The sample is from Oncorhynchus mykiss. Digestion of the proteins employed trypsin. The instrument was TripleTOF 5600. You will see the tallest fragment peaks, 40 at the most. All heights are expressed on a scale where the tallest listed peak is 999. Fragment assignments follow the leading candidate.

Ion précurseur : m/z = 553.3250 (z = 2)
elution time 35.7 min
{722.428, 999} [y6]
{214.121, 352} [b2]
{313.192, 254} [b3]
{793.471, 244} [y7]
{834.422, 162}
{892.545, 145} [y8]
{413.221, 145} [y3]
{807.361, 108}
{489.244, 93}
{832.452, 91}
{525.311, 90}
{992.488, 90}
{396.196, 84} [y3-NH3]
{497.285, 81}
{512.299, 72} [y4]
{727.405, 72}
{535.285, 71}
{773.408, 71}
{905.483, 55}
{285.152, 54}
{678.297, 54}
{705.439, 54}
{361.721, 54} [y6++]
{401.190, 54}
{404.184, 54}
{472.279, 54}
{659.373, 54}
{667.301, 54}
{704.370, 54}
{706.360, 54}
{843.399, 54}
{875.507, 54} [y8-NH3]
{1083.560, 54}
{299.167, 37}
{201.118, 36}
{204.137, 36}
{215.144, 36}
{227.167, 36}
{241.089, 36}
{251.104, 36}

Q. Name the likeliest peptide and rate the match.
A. VNVAPLVTHR
ID confidence: confident, 99%

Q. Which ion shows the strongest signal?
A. The peak at m/z 722.428 is assigned to y6, which represents the last 6 residues (PLVTHR), charge 1+.

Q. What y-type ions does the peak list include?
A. y3, y4, y6, y7 and y8.

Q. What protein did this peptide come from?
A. Sorbitol dehydrogenase (A0A8C7SL13), residues 320 to 329; it is shared, with other genes numbering 2.